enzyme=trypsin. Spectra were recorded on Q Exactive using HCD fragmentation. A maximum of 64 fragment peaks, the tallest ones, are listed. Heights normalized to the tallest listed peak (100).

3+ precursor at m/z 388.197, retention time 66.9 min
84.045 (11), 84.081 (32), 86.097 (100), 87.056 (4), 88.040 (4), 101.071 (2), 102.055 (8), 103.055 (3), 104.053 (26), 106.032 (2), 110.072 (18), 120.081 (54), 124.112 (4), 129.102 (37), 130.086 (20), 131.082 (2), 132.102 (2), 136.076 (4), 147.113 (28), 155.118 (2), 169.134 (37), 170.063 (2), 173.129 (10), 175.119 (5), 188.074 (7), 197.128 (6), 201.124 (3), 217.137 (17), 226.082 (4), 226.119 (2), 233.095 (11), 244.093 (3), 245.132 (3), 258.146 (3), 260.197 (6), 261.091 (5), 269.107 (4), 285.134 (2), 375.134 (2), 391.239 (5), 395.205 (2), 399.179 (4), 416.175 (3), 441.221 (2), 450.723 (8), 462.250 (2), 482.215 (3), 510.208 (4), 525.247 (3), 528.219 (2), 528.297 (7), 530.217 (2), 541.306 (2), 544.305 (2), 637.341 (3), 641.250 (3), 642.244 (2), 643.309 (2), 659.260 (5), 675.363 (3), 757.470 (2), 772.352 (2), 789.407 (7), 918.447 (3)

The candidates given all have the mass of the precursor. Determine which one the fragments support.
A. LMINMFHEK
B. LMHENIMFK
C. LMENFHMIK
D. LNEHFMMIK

LMENFHMIK, labeled C. Totals of matched b and y ions: 4 for A, 4 for B, 11 for C and 5 for D.

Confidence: near certain, 99%
Fragment assignments: 84.05 is immonium E-H2O; 84.08 is immonium K-NH3; 86.10 is immonium L/I; 87.06 is immonium N; 102.06 is immonium E; 104.05 is immonium M; 110.07 is immonium H; 120.08 is immonium F; 129.10 is y1-H2O; 130.09 is y1-NH3; 147.11 is y1; 217.14 is a2; 226.08 is EN-H2O internal; 233.10 is ME-CO internal; 244.09 is EN internal; 245.13 is b2; 260.20 is y2; 261.09 is ME internal; 269.11 is HM internal; 285.13 is FH internal; 375.13 is MEN internal; 391.24 is y3; 395.21 is y6^2; 399.18 is NFH internal; 416.18 is FHM internal; 450.72 is y7-H2O^2; 525.25 is y8^2; 528.22 is ENFH internal; 528.30 is y4; 530.22 is NFHM internal; 675.36 is y5; 772.35 is b6; 789.41 is y6; 918.45 is y7